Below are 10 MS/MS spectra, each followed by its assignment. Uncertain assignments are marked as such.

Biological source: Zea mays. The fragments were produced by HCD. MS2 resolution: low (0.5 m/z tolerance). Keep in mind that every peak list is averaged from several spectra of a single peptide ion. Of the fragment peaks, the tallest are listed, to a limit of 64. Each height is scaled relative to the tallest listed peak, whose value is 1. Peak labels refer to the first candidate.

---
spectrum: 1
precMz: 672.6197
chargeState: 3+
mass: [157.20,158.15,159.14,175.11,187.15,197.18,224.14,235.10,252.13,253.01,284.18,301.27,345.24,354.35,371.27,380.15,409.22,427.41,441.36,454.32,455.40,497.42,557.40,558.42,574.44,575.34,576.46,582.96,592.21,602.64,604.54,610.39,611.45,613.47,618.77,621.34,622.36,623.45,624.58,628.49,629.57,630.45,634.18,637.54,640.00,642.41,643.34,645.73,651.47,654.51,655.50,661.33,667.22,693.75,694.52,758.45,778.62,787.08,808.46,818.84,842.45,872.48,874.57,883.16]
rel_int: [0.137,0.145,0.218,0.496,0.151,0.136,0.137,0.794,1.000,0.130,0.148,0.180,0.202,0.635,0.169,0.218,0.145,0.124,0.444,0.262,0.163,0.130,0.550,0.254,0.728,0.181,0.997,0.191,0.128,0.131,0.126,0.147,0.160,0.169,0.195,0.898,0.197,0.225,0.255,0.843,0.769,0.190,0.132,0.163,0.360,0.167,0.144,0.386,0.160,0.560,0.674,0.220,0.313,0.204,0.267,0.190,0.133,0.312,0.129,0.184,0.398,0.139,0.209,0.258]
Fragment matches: 175.11 [y1], 409.22 [y3], 621.34 [y5], 758.45 [y6], 872.48 [y7], 818.84 [y14++], 883.16 [y15++], 252.13 [b2], 380.15 [b3], 157.20 [y1-H2O], 224.14 [a2], 159.14 [imm(W)], 622.36 [y5 isotope]
Best candidate: NHQSVTM[Oxidation]SGWNHPDM[Oxidation]SR
Probability correct: 95%
Not ruled out: none in contention
Modified residues: oxidation on M7 and oxidation on M15 | Molecular formula: C81H122N28O29S2 | Order not fixed by the main ion series: N1-H2, S4-W10, P13-D14, M15-S16

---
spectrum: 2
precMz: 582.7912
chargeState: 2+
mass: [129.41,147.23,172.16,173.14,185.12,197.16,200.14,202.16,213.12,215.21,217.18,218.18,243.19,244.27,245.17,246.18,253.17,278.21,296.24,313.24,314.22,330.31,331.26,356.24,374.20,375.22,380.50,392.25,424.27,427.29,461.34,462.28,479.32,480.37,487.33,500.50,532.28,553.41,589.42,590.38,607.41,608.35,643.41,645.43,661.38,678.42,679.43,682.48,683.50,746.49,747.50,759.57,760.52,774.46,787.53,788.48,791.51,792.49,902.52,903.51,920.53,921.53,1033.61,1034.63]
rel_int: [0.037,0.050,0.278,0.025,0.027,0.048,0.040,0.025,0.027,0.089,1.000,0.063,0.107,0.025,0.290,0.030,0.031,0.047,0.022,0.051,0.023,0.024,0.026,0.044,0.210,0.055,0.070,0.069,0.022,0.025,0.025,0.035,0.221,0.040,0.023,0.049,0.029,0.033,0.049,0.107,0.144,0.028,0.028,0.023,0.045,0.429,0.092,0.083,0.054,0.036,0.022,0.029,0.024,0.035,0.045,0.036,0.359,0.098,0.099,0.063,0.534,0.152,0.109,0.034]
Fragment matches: 147.23 [y1], 278.21 [y2], 392.25 [y3], 479.32 [y4], 607.41 [y5], 678.42 [y6], 791.51 [y7], 920.53 [y8], 1033.61 [y9], 245.17 [b2], 374.20 [b3], 487.33 [b4], 461.34 [y4-H2O], 462.28 [y4-NH3], 589.42 [y5-H2O], 590.38 [y5-NH3], 661.38 [y6-NH3], 774.46 [y7-NH3], 902.52 [y8-H2O], 356.24 [b3-H2O], 217.18 [a2], 480.37 [y4 isotope], 608.35 [y5 isotope], 679.43 [y6 isotope], 792.49 [y7 isotope], 921.53 [y8 isotope], 1034.63 [y9 isotope]
Best candidate: MLELAQSNMK
Probability correct: 99%
Not ruled out: none in contention
Modified residues: none | Molecular formula: C48H85N13O16S2 | Order not fixed by the main ion series: none

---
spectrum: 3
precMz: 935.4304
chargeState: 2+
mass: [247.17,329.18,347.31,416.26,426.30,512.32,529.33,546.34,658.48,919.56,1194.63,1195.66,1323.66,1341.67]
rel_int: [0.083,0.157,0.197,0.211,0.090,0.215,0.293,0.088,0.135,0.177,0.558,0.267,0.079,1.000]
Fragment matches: 347.31 [y3], 919.56 [y8], 1194.63 [y10], 1341.67 [y11], 529.33 [b5], 512.32 [b5-NH3], 658.48 [y6-NH3 or b6-H2O], 1195.66 [y10 isotope]
Best candidate: LSDNVFC[Carbamidomethyl]DEDQVTLSK
Probability correct: 90%
Not ruled out: none in contention
Modified residues: carbamidomethylation on C7 | Molecular formula: C78H124N20O31S | Order not fixed by the main ion series: L1-V5, C7-D8, E9-T13, L14-K16

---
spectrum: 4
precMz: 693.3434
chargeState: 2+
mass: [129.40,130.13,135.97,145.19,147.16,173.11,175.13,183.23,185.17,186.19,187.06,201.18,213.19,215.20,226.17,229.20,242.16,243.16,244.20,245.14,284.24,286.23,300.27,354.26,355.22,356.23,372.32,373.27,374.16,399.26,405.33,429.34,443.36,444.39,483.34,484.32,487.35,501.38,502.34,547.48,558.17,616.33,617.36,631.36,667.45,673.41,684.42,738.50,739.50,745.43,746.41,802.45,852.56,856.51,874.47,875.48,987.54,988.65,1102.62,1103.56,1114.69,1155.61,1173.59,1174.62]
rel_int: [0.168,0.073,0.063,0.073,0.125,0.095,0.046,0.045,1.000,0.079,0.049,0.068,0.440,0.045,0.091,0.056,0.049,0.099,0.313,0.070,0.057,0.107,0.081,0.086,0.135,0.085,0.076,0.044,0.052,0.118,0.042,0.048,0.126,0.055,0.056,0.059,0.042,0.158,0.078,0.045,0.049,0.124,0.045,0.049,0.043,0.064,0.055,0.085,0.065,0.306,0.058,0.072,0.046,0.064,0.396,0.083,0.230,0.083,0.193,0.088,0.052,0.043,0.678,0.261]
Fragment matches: 147.16 [y1], 244.20 [y2], 372.32 [y3], 501.38 [y4], 616.33 [y5], 745.43 [y6], 874.47 [y7], 987.54 [y8], 1102.62 [y9], 1173.59 [y10], 213.19 [b2], 284.24 [b3], 399.26 [b4], 130.13 [y1-NH3], 226.17 [y2-H2O], 354.26 [y3-H2O], 355.22 [y3-NH3], 483.34 [y4-H2O], 856.51 [y7-H2O], 1155.61 [y10-H2O], 185.17 [a2], 1114.69 [a10], 684.42 [precursor-H2O++], 617.36 [y5 isotope], 746.41 [y6 isotope], 875.48 [y7 isotope], 988.65 [y8 isotope], 1103.56 [y9 isotope], 1174.62 [y10 isotope]
Best candidate: LVADLEEDEQPK
Probability correct: 99%
Not ruled out: none in contention
Modified residues: none | Molecular formula: C59H96N14O24 | Order not fixed by the main ion series: L1-V2

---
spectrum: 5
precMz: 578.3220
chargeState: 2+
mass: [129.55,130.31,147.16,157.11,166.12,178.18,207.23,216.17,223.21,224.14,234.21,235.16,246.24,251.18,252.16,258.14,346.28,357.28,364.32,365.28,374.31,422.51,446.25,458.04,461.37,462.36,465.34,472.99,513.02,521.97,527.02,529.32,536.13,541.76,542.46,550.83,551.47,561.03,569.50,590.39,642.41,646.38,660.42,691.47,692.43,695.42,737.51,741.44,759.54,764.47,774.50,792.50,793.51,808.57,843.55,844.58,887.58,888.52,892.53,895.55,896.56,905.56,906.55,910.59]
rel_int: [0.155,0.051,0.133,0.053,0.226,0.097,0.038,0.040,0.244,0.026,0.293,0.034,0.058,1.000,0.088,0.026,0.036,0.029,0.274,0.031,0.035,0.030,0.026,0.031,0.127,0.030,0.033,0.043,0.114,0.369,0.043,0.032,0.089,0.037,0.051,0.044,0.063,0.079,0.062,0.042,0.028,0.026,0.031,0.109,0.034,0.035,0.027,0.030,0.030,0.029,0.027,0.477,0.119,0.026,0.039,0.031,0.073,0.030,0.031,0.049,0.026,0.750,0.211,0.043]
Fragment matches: 147.16 [y1], 246.24 [y2], 374.31 [y3], 461.37 [y4], 590.39 [y5], 691.47 [y6], 792.50 [y7], 905.56 [y8], 521.97 [y9++], 251.18 [b2], 364.32 [b3], 465.34 [b4], 695.42 [b6], 910.59 [b8], 357.28 [y3-NH3], 774.50 [y7-H2O], 887.58 [y8-H2O], 513.02 [y9-H2O++], 234.21 [b2-NH3], 764.47 [b7-H2O], 892.53 [b8-H2O], 223.21 [a2], 365.28 [b3 isotope], 462.36 [y4 isotope], 692.43 [y6 isotope], 793.51 [y7 isotope], 906.55 [y8 isotope]
Best candidate: LHLTTESQVK
Probability correct: 99%
Not ruled out: none in contention
Modified residues: none | Molecular formula: C50H86N14O17 | Order not fixed by the main ion series: none

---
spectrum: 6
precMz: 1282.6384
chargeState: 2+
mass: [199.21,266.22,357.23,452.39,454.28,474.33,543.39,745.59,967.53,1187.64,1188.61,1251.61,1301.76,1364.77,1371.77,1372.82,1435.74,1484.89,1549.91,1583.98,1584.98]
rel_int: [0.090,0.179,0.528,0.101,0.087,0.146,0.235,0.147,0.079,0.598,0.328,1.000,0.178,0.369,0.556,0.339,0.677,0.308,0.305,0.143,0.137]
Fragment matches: 1251.61 [y12], 1364.77 [y13], 1435.74 [y14], 474.33 [b4], 357.23 [b3-H2O], 543.39 [b5-H2O]
Best candidate: LTC[Carbamidomethyl]VSPTSAVIALGSEM[Oxidation]SGGIQDVR
Probability correct: 60%
Not ruled out: none in contention

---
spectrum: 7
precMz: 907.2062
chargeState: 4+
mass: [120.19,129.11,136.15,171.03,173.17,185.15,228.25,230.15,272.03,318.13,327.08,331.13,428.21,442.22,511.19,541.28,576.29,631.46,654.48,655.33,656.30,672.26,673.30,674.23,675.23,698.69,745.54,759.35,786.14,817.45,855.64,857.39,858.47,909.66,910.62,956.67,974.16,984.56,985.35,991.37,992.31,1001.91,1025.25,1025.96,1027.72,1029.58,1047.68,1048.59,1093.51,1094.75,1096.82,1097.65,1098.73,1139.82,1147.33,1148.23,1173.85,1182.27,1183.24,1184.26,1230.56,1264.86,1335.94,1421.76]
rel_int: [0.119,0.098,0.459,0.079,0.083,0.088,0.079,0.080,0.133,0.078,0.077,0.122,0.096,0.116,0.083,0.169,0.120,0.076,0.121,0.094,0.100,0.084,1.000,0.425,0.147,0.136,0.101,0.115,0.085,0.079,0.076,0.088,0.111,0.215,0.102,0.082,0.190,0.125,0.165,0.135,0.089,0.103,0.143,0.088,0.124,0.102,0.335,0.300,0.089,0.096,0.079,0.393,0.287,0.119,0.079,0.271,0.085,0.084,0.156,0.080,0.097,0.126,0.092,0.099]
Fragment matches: 576.29 [y6], 673.30 [y7], 857.39 [y9], 956.67 [y10], 1093.51 [y11], 1230.56 [y12], 745.54 [y14++], 1047.68 [y19++], 1148.23 [y21++], 171.03 [b2], 327.08 [b4], 442.22 [b5], 541.28 [b6], 654.48 [b7], 984.56 [b11], 1335.94 [b25++], 129.11 [y1-H2O], 318.13 [y3-NH3], 656.30 [y7-NH3], 1097.65 [b12 or y20++], 120.19 [imm(F)], 136.15 [imm(Y)], 674.23 [y7 isotope]
Best candidate: LGVGDVITGGDLYATVFEN[Deamidated]TLMQHHVALPPGSMGK
Probability correct: 70%
Not ruled out: LGVGDVITGGDLYATVFENTLMQ[Deamidated]HHVALPPGSMGK (confidence 25%)

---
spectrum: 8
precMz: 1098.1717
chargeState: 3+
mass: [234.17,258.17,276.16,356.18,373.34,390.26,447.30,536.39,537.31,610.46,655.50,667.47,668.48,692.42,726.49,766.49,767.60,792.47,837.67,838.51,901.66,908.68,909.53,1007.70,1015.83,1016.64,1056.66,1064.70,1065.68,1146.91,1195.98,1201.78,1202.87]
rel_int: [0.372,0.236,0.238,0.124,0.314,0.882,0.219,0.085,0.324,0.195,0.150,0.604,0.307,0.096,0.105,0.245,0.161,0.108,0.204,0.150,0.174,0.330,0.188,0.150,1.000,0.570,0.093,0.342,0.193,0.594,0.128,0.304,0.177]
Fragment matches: 447.30 [y5], 610.46 [y6], 667.47 [y7], 766.49 [y8], 837.67 [y9], 908.68 [y10], 1007.70 [y11], 1064.70 [y12], 1201.78 [y13], 1015.83 [y21++], 1146.91 [y23++], 537.31 [b4], 234.17 [a2], 373.34 [y4-NH3 or b3-NH3], 390.26 [b3 or y4], 668.48 [y7 isotope], 909.53 [y10 isotope], 1065.68 [y12 isotope], 1202.87 [y13 isotope]
Best candidate: NFQFYSGGVFDGPC[Carbamidomethyl]GTQ[Deamidated]LDHGVAAVGYGTAAK
Probability correct: 70%
Not ruled out: N[Deamidated]FQFYSGGVFDGPC[Carbamidomethyl]GTQLDHGVAAVGYGTAAK (confidence 15%)

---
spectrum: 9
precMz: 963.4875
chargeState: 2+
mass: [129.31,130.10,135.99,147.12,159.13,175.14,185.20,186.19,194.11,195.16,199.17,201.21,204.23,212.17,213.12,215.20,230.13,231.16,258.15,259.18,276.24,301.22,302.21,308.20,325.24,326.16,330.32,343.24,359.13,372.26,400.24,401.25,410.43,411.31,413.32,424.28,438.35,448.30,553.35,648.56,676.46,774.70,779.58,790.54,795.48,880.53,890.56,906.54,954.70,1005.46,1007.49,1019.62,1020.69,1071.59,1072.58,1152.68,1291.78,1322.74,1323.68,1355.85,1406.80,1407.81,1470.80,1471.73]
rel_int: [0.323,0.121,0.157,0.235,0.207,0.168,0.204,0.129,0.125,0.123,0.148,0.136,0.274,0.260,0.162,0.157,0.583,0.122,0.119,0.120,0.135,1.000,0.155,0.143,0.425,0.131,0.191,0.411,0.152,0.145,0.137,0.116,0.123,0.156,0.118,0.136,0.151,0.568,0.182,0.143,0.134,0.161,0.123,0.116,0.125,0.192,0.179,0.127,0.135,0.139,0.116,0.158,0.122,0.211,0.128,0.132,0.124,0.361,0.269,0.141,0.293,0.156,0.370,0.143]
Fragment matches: 147.12 [y1], 204.23 [y2], 301.22 [y3], 448.30 [y4], 648.56 [y6], 795.48 [y7], 1071.59 [y9], 1355.85 [y13], 1470.80 [y14], 230.13 [b2], 343.24 [b3], 906.54 [y8-H2O], 212.17 [b2-H2O], 325.24 [b3-H2O], 438.35 [b4-H2O], 553.35 [b5-H2O], 954.70 [precursor-H2O++], 1072.58 [y9 isotope], 1471.73 [y14 isotope]
Best candidate: QTLIN[Deamidated]GGGIFEM[Oxidation]TVFPGK
Probability correct: 99%
Not ruled out: none in contention
Modified residues: deamidation on N5 and oxidation on M12 | Molecular formula: C87H136N20O27S | Order not fixed by the main ion series: Q1-T2, G6-I9, F10-E11, T13-V14

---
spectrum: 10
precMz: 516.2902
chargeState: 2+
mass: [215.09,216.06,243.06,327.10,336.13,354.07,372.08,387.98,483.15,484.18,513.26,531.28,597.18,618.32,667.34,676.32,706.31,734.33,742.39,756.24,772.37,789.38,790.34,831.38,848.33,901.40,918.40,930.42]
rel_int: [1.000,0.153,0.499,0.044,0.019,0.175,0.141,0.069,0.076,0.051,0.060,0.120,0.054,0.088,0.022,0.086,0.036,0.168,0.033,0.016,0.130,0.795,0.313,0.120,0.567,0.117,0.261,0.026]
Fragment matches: 531.28 [y5], 618.32 [y6], 789.38 [y8], 918.40 [y9], 243.06 [b2], 513.26 [y5-H2O], 772.37 [y8-NH3], 901.40 [y9-NH3], 483.15 [b5-H2O], 597.18 [b6-NH3], 215.09 [a2], 790.34 [y8 isotope]
Best candidate: LENGSIIASK
Probability correct: 90%
Not ruled out: none in contention
Modified residues: none | Molecular formula: C44H78N12O16 | Order not fixed by the main ion series: N3-G4, I6-K10